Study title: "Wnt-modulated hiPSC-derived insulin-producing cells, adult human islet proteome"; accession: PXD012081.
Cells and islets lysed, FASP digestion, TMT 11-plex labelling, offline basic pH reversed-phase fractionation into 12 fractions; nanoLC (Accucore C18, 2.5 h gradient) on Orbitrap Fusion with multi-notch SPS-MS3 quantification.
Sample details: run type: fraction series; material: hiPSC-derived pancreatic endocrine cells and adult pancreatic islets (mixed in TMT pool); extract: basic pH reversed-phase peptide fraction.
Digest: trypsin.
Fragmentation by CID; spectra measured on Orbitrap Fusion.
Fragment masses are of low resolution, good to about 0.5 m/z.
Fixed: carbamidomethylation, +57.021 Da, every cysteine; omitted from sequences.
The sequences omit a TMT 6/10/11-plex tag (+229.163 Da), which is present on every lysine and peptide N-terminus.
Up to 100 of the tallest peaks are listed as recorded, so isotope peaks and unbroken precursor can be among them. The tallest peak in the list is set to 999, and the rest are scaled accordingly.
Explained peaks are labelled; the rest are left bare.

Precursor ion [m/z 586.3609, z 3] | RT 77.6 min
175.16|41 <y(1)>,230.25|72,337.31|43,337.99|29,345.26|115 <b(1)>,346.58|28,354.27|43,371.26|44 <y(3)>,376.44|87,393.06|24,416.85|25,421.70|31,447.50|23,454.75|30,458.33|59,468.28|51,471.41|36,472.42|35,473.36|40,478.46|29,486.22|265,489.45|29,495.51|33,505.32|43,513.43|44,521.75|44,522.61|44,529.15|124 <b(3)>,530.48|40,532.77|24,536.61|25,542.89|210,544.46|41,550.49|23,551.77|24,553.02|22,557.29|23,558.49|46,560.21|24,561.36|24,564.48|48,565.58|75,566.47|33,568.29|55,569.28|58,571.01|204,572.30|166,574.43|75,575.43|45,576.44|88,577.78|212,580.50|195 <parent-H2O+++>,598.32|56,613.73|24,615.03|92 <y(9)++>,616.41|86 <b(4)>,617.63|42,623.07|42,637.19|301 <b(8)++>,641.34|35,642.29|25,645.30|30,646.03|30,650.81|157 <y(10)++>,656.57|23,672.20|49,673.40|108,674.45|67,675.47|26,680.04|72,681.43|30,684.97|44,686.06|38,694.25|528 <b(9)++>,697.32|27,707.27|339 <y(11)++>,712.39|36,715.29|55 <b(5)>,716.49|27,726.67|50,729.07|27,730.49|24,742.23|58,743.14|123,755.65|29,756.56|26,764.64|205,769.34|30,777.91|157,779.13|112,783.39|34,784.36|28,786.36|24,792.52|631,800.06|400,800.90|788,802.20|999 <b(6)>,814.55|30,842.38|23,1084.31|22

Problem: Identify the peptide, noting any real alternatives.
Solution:
  DLASVSLKNPVR (99%)

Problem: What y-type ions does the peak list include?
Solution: y1, y3, y9, y10 and y11.

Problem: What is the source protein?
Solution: Probable ATP-dependent RNA helicase DDX27 (DDX27, Q96GQ7), residues 380 to 391.

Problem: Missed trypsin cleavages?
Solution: Cleavage was missed after K8, for a total of 1.